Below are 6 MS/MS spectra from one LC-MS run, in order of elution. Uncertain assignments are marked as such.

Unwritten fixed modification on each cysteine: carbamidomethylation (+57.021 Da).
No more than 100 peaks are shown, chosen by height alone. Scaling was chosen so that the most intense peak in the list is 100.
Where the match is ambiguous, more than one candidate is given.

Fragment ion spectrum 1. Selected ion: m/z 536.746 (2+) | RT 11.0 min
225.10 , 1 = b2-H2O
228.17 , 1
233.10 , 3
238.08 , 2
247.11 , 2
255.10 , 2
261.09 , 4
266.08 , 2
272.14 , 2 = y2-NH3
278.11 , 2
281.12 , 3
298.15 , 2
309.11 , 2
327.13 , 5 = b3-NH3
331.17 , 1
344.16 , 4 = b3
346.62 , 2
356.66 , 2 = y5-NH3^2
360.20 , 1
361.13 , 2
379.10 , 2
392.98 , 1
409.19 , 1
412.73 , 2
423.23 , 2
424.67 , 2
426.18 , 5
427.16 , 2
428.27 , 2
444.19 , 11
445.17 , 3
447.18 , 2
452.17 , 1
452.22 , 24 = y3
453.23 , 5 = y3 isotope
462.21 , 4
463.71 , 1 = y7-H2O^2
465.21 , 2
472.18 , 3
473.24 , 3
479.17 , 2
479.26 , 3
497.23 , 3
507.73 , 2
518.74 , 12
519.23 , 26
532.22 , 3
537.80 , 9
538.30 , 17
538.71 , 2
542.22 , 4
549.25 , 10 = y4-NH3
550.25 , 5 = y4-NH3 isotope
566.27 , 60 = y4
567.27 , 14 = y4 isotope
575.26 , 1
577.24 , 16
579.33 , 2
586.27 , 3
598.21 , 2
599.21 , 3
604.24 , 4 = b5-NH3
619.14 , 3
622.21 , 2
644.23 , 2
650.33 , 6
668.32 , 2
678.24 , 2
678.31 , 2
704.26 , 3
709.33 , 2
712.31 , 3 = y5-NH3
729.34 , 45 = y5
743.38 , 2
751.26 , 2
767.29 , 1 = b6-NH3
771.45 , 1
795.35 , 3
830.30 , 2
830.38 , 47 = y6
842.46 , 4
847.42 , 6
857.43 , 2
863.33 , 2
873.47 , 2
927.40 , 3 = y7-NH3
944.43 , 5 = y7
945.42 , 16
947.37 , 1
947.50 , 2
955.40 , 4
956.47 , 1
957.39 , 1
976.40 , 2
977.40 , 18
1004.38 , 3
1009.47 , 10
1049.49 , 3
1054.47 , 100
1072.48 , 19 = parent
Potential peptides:
  QNTYNYNR [99%]

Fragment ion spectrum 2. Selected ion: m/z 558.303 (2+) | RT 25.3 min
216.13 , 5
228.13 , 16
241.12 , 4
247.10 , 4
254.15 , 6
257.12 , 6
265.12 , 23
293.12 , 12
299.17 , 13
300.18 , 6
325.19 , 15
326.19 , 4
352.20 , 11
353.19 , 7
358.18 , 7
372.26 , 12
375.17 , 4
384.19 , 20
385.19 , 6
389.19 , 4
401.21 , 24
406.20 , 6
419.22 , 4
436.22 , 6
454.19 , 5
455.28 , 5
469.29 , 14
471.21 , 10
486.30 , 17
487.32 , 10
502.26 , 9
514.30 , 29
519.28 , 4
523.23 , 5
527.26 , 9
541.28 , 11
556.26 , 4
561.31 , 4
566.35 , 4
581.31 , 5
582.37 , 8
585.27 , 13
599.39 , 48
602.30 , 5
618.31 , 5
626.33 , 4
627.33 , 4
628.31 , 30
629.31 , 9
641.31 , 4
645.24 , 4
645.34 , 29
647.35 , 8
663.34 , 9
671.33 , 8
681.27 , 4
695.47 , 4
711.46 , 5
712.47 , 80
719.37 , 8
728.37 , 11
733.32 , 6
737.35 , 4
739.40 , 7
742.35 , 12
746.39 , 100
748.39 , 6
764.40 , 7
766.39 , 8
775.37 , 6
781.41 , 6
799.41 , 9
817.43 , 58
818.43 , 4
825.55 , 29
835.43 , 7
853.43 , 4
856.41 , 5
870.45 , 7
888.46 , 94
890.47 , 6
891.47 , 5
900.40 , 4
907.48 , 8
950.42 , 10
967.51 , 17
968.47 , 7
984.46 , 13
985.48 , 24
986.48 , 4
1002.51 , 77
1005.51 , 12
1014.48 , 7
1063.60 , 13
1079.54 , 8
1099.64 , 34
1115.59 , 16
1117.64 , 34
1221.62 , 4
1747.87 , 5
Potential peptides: no reliable match

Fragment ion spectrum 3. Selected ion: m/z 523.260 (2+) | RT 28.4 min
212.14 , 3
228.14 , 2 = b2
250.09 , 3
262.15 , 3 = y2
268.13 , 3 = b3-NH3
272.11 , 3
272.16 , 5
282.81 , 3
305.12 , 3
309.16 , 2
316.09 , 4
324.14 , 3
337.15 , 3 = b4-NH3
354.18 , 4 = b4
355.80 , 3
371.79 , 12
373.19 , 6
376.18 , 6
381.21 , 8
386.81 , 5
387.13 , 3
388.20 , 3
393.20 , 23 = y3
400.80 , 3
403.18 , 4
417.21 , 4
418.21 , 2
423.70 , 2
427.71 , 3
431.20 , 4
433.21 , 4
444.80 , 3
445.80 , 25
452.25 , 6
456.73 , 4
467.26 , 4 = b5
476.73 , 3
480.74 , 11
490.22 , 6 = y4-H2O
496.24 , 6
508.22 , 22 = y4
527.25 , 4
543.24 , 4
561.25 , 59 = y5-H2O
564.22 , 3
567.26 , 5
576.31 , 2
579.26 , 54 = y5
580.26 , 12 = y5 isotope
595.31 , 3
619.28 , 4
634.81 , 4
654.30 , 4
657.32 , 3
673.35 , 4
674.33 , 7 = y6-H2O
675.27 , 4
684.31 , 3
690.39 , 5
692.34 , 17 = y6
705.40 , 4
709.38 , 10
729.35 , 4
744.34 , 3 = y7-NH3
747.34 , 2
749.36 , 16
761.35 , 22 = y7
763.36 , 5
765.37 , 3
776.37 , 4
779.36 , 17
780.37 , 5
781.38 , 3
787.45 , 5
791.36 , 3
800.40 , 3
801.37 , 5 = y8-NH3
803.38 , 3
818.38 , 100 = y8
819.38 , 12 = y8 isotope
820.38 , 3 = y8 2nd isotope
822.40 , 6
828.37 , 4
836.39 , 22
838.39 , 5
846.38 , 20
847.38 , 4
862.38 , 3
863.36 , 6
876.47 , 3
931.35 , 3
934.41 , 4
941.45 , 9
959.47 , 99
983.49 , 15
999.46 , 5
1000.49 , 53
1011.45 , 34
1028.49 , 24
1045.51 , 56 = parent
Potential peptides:
  NLGS(-h2o)IADMSR [90%]

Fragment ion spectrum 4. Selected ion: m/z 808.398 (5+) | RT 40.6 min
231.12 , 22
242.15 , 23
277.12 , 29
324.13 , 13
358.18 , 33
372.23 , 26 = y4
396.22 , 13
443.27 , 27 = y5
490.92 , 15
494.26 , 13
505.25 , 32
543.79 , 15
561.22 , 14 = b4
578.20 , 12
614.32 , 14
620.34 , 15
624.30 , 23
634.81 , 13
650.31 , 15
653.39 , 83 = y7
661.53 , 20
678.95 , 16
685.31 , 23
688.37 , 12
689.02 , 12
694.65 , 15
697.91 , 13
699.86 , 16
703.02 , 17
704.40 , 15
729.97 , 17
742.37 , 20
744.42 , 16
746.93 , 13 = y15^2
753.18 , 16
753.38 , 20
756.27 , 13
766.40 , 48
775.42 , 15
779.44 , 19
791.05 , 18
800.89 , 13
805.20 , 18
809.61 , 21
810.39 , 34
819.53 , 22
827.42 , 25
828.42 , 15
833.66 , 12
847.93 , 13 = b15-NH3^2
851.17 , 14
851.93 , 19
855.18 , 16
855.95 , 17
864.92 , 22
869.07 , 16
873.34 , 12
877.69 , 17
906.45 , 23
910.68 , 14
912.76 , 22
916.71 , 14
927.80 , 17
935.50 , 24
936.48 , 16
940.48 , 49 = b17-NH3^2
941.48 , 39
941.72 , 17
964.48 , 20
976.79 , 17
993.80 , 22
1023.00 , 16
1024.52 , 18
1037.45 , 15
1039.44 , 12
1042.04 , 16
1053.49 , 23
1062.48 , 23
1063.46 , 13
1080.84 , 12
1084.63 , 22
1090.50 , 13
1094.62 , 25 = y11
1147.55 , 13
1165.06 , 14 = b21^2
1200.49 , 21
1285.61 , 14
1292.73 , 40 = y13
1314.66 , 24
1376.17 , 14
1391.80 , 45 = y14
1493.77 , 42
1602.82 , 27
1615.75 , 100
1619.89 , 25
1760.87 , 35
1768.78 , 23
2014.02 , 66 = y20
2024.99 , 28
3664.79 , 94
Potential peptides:
  EFVFVNNGTKPLIITNAQGSCGCTVPTSPKEPIAPGAK with a potassium ion in place of a proton (+37.956 Da) (unlocalised) [40%]

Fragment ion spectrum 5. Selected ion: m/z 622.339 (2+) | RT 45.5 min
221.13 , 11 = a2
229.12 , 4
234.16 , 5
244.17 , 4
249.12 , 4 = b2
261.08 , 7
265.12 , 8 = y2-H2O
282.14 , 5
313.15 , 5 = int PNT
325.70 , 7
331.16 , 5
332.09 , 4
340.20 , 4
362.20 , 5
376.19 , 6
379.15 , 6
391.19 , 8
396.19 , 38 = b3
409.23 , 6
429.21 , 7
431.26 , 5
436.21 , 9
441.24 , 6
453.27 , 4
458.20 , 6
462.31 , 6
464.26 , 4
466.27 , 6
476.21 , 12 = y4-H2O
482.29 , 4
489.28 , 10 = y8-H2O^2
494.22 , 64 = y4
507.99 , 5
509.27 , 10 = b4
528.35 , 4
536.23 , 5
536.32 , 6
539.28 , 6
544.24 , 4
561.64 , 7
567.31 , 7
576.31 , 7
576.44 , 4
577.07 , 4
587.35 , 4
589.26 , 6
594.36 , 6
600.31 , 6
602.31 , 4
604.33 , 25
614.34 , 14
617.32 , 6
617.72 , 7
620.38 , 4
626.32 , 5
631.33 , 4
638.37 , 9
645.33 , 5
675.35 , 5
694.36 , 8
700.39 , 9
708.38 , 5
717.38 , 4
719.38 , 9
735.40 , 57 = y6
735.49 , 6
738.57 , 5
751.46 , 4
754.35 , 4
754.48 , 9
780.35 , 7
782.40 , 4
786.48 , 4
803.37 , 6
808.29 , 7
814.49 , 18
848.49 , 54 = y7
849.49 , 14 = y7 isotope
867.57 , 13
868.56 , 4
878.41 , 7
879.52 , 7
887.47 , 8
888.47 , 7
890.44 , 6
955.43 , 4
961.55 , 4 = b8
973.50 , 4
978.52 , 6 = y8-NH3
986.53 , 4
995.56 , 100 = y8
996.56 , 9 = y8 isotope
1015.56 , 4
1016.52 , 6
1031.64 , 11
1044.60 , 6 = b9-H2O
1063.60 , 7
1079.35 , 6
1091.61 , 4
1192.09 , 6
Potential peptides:
  TFFLLKPNTY [98%]

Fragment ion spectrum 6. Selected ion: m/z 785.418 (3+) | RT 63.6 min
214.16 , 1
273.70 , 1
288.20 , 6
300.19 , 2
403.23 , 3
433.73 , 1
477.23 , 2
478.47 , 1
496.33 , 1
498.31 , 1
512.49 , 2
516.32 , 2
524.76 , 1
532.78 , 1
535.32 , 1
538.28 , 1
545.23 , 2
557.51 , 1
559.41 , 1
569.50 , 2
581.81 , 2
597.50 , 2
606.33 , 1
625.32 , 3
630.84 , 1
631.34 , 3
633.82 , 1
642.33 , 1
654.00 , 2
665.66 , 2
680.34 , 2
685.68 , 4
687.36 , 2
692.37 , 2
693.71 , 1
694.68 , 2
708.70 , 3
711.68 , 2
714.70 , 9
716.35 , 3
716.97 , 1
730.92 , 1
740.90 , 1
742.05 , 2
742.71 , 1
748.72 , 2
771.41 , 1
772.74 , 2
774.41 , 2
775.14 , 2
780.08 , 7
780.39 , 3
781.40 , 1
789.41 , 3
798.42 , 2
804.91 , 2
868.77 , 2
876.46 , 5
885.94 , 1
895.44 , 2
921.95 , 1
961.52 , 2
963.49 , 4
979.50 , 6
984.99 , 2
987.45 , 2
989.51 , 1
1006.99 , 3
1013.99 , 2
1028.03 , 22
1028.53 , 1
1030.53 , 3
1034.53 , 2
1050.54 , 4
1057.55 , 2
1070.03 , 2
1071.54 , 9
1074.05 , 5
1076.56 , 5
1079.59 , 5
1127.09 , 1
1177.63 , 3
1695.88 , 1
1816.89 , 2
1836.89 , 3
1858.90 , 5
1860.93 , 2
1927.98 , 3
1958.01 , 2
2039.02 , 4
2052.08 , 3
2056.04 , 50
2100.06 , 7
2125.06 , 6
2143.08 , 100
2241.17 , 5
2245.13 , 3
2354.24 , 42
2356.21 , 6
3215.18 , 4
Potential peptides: unidentified

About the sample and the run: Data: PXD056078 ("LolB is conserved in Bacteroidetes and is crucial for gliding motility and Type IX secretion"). Species sampled: Flavobacterium johnsoniae. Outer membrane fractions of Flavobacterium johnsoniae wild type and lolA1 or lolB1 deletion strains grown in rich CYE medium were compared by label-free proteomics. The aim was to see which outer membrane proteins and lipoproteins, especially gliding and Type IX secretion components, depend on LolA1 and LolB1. Enzymatic digestion was performed using trypsin. The instrument in this experiment was timsTOF Pro.